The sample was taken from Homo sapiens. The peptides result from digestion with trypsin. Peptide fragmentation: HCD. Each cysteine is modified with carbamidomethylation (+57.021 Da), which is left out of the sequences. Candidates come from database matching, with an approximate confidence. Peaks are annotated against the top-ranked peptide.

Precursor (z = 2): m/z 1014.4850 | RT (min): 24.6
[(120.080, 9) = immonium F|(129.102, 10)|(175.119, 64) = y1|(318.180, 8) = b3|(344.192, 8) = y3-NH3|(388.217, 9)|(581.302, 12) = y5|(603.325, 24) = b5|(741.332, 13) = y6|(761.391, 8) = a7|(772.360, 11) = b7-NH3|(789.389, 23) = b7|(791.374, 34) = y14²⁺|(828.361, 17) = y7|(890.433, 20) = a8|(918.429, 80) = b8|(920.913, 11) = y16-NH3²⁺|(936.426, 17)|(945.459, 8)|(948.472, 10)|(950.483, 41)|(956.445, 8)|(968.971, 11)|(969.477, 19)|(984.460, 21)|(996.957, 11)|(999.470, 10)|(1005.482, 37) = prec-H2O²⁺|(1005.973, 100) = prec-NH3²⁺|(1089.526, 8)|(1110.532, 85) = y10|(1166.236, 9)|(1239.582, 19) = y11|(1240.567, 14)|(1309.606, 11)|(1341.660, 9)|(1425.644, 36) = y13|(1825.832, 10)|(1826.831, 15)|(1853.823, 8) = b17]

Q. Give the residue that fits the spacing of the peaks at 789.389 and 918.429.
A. A difference of 129.040 is observed; it matches glutamate (E), residue mass 129.043.

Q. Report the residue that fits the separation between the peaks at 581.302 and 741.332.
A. It works out to 160.030, which fits cysteine (C) with carbamidomethylation (residue mass 160.031).

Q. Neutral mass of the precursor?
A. A neutral mass of 2026.955 Da follows from (m/z − 1.00728) × 2.

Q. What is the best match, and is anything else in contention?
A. VAFERGEEPGKSCGYSVR
Conf.: 0.99

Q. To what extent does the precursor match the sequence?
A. The deviation from the calculated m/z of 1014.4838 is +1.2 ppm.